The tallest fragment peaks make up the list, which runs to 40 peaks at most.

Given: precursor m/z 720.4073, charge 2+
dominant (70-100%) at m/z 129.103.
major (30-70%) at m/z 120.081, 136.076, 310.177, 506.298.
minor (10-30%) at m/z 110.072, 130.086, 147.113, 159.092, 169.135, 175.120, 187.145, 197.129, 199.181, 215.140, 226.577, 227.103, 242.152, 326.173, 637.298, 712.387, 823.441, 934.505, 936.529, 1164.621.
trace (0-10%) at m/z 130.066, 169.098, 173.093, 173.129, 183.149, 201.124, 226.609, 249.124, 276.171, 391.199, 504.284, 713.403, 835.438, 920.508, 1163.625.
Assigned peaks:
120.081 imm(F)
129.103 y1-H2O
130.086 y1-NH3
136.076 imm(Y)
147.113 y1
169.135 int VP-CO
173.129 int IS-CO
197.129 int VP
201.124 int IS
276.171 b2
310.177 y2
391.199 b3
504.284 b4
506.298 y4
823.441 y7
835.438 b7
934.505 b8
936.529 y8
Assignment: KFDIISMVPVYK (0.99)
Modifications: none
Chemical formula: C69H110N14O17S
Bonds covered: 8 of 11
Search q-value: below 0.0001
Measured neutral mass: 1438.800 Da

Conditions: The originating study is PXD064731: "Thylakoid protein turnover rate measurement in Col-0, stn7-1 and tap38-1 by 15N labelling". organism=Arabidopsis thaliana. Experimental condition: strain: Col-0; genotype: wild type; treatment: 15N metabolic labelling. Peptides were generated by digestion with trypsin. Measured on Orbitrap Exploris 240 (HCD).